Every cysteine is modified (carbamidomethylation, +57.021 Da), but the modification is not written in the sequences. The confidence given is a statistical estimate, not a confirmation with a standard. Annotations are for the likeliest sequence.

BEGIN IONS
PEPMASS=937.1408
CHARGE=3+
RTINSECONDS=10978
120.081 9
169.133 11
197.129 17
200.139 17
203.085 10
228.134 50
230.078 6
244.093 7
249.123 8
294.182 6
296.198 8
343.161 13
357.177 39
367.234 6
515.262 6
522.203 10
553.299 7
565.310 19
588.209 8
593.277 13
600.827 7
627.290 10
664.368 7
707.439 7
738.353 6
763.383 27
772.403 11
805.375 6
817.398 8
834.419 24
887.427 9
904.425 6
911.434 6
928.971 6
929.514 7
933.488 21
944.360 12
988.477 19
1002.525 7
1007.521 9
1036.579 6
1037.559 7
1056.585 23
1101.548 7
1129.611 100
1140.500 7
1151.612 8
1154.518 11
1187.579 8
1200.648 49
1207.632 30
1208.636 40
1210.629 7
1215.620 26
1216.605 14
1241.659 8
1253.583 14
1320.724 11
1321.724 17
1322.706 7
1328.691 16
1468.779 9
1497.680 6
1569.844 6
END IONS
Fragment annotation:
y5 593.277
y7 +GI 763.383
y8 +A 834.419
y9 +V 933.488
y11 +PV 1129.611
y11^2 565.310
y12 +A 1200.648
y12^2 600.827
b2 +NL 228.134
b3 +E 357.177
b10 1154.518
y8-NH3 817.398
a2 200.139
int. PV-CO 169.133
int. PV 197.129
int. DN 230.078
int. PVV 296.198
int. IDN 343.161
int. APVV 367.234
int. PIIDN 553.299
int. PCDNT 588.209
Leading candidate: NLEPCDNTPIIDNIAPVVAGISTEEK - probable
Modified residues: only the fixed ones
Chemical formula: C120H197N31O44S
Share of listed intensity explained: 50%
Bonds covered: 9 of 25
Source protein: Kinesin heavy chain isoform 5C (KIF5C, O60282)
Protein positions: 389-414
Organism: Homo sapiens
Order not shown by the fragments: N1-L2, P4-I10, I11-I14, P16-V17, G20-I21, S22-K26

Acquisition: The sample was taken from Homo sapiens. Sample conditions: material: prostate tissue, FFPE radical prostatectomy; extract: whole cell protein extract, FASP digest; method: super-SILAC spike-in, SAX fractionation, Q Exactive. The protein sample was treated with trypsin for digestion. Dissociation method: HCD.